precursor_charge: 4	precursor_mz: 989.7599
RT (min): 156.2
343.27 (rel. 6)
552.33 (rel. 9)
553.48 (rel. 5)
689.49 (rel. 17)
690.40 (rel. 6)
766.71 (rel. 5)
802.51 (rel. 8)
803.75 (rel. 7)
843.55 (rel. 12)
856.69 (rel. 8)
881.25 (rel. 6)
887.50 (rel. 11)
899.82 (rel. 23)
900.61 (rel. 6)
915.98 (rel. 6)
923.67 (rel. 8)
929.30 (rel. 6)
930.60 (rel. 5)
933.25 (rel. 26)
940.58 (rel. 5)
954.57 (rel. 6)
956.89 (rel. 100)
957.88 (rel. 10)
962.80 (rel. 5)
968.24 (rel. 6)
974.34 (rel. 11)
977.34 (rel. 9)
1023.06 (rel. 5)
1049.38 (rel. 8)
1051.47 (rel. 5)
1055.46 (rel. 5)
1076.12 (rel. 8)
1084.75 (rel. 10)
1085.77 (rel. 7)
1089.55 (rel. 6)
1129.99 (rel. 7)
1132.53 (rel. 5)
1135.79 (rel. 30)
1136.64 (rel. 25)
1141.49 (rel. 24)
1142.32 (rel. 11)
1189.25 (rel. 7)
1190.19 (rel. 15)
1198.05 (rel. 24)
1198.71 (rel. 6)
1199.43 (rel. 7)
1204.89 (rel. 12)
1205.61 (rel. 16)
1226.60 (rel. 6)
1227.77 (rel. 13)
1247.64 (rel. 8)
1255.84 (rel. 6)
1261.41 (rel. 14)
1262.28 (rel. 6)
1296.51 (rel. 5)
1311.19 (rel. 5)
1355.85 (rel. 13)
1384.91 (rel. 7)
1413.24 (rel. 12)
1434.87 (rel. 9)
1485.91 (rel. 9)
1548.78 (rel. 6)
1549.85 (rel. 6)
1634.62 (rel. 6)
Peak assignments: 343.27 = b(1), 552.33 = y(4), 689.49 = y(5), 690.40 = y(5) isotope, 802.51 = y(6), 843.55 = b(12)²⁺, 887.50 = b(5), 923.67 = y(24)³⁺, 956.89 = b(14)²⁺, 1023.06 = y(18)²⁺, 1076.12 = b(17)-H2O²⁺, 1135.79 = b(28)³⁺ or y(20)²⁺, 1141.49 = b(18)²⁺, 1189.25 = b(19)-H2O²⁺, 1190.19 = b(29)³⁺, 1198.05 = b(19)²⁺, 1204.89 = y(21)²⁺, 1205.61 = y(31)³⁺, 1227.77 = b(30)³⁺, 1261.41 = b(31)³⁺ or y(22)²⁺, 1311.19 = y(23)²⁺, 1355.85 = b(22)²⁺, 1384.91 = y(24)²⁺, 1413.24 = b(23)²⁺, 1434.87 = b(10), 1485.91 = y(26)²⁺, 1548.78 = b(11), 1549.85 = b(11) isotope, 1634.62 = b(27)²⁺
Interpretation: (tmt)-IPNFWVTTFVNHPQ(deam)VSALLGEEDEEALHYLTR (prob. 55%); else (tmt)-IPNFWVTTFVN(deam)HPQVSALLGEEDEEALHYLTR (prob. 30%); else (tmt)-IPNFWVTTFVNHPQVSALLGEEDEEALHYLTR picked at isotope +1 (prob. 10%)
Protein: Protein SET (SET, Q01105); Residues: 91-122; Organism: Homo sapiens; Measured neutral mass: 3955.010 Da

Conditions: Sample source (organism): Homo sapiens. The proteins underwent trypsin digestion. Run on Orbitrap Fusion Lumos, fragmented with CID. The fragment scans are low resolution (about ±0.5 m/z).